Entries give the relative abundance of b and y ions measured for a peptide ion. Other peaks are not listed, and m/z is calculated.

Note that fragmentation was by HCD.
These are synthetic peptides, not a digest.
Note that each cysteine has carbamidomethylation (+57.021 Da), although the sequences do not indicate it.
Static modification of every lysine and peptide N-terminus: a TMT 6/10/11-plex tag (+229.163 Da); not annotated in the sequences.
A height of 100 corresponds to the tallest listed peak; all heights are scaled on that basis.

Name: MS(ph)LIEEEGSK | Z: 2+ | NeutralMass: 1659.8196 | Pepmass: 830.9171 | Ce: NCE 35
(361.211,72) (b1)
(376.276,100) (y1)
(463.308,29) (y2)
(520.329,79) (y3)
(528.209,16) (b2)
(649.372,48) (y4)
(754.377,20) (b4)
(778.414,44) (y5)
(883.420,10) (b5)
(907.457,68) (y6)
(1020.541,46) (y7)
(1133.625,36) (y8)
//

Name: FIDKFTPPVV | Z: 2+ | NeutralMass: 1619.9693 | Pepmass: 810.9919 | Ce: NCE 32
(217.155,1) (y2)
(314.207,12) (y3)
(377.239,8) (b1)
(411.260,100) (y4)
(490.323,4) (b2)
(512.308,2) (y5)
(555.342,14) (b5 2+)
(605.350,24) (b3)
(605.865,72) (b6 2+)
(654.392,10) (b7 2+)
(702.918,5) (b8 2+)
(752.452,32) (b9 2+)
(962.608,3) (b4)
(1016.634,4) (y7)
(1109.676,8) (b5)
(1131.661,2) (y8)
(1210.724,22) (b6)
(1244.745,1) (y9)
//

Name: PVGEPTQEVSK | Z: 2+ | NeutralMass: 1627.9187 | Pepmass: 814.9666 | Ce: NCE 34
(376.276,27) (y1)
(426.291,55) (b2)
(463.308,45) (y2)
(483.313,27) (b3)
(562.376,27) (y3)
(612.355,100) (b4)
(691.419,9) (y4)
(1017.578,64) (y7)
(1067.557,9) (b8)
(1203.642,18) (y9)
//

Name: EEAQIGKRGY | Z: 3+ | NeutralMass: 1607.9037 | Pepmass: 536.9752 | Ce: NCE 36
(182.081,9) (y1)
(239.103,9) (y2)
(359.213,26) (b1)
(395.204,4) (y3)
(405.245,4) (y5 2+)
(461.787,13) (y6 2+)
(488.255,74) (b2)
(525.817,13) (y7 2+)
(559.292,87) (b3)
(561.335,78) (y8 2+)
(607.861,35) (b7 2+)
(625.856,61) (y9 2+)
(687.351,100) (b4)
(800.435,13) (b5)
(809.483,13) (y5)
(857.457,4) (b6)
(922.567,9) (y6)
//

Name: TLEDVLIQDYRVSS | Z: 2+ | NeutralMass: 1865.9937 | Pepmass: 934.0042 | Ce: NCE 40
(193.082,3) (y2)
(292.150,1) (y3)
(331.218,34) (b1)
(444.302,13) (b2)
(448.251,6) (y4)
(573.345,13) (b3)
(611.315,100) (y5)
(688.371,73) (b4)
(726.342,4) (y6)
(787.440,35) (b5)
(788.433,11) (b11 2+)
(854.400,3) (y7)
(900.524,30) (b6)
(967.484,3) (y8)
(1013.608,8) (b7)
(1080.568,4) (y9)
(1141.667,1) (b8)
(1179.637,12) (y10)
(1256.694,4) (b9)
(1294.664,3) (y11)
(1423.706,2) (y12)
(1536.790,2) (y13)
//

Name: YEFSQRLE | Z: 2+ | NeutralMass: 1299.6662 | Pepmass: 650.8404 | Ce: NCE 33
(393.234,20) (b1)
(520.772,100) (b6 2+)
(522.276,40) (b2)
(577.314,40) (b7 2+)
(669.345,40) (b3)
(756.377,20) (b4)
(779.405,20) (y6)
//

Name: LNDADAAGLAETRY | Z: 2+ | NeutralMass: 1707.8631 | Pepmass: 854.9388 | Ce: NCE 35
(182.081,2) (y1)
(338.182,8) (y2)
(343.254,45) (b1)
(439.230,80) (y3)
(457.297,20) (b2)
(476.248,2) (y9 2+)
(568.273,4) (y4)
(572.324,100) (b3)
(639.310,8) (y5)
(643.361,12) (b4)
(752.394,2) (y6)
(758.388,76) (b5)
(764.402,14) (b13 2+)
(809.415,10) (y7)
(829.425,22) (b6)
(880.452,8) (y8)
(900.462,20) (b7)
(951.489,84) (y9)
(957.484,47) (b8)
(1066.516,8) (y10)
(1070.568,18) (b9)
(1137.553,37) (y11)
(1141.605,10) (b10)
(1252.580,6) (y12)
(1270.648,8) (b11)
(1366.623,12) (y13)
//

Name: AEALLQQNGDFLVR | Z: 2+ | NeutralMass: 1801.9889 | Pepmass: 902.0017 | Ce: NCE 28
(175.119,46) (y1)
(274.187,6) (y2)
(301.207,30) (b1)
(387.271,7) (y3)
(430.250,49) (b2)
(501.287,39) (b3)
(534.340,100) (y4)
(614.371,56) (b4)
(649.367,3) (y5)
(706.388,8) (y6)
(727.455,44) (b5)
(820.431,12) (y7)
(855.514,25) (b6)
(948.490,13) (y8)
(983.572,10) (b7)
(1076.548,16) (y9)
(1097.615,4) (b8)
(1154.637,1) (b9)
(1189.632,15) (y10)
(1269.664,20) (b10)
(1302.716,7) (y11)
(1373.754,8) (y12)
(1416.732,2) (b11)
(1502.796,4) (y13)
(1529.816,1) (b12)
(1628.885,2) (b13)
//

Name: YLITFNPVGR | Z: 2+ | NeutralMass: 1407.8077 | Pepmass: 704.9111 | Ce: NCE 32
(175.119,29) (y1)
(232.140,8) (y2)
(331.209,1) (y3)
(393.234,78) (b1)
(428.262,26) (y4)
(506.318,72) (b2)
(542.305,12) (y5)
(619.402,63) (b3)
(689.373,23) (y6)
(720.449,53) (b4)
(790.421,71) (y7)
(867.518,37) (b5)
(903.505,72) (y8)
(981.561,100) (b6)
(1016.589,95) (y9)
(1078.613,2) (b7)
(1177.682,9) (b8)
(1234.703,15) (b9)
//

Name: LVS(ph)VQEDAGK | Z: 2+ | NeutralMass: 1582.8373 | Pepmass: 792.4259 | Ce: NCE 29
(343.254,97) (b1)
(376.276,24) (y1)
(433.297,29) (y2)
(442.323,63) (b2)
(504.334,100) (y3)
(619.361,28) (y4)
(748.404,21) (y5)
(876.462,28) (y6)
(975.531,25) (y7)
(1080.518,9) (b7)
(1142.529,5) (y8)
//

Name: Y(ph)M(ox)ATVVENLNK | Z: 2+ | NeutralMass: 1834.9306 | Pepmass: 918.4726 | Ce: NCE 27
(376.276,69) (y1)
(473.200,27) (b1)
(490.319,39) (y2)
(603.403,21) (y3)
(620.235,10) (b2)
(691.272,13) (b3)
(717.446,52) (y4)
(792.320,14) (b4)
(846.488,100) (y5)
(891.388,43) (b5)
(945.557,62) (y6)
(990.457,29) (b6)
(1044.625,27) (y7)
(1119.500,27) (b7)
(1145.673,14) (y8)
(1216.710,9) (y9)
(1233.542,8) (b8)
(1346.626,13) (b9)
(1363.745,9) (y10)
(1460.669,15) (b10)
//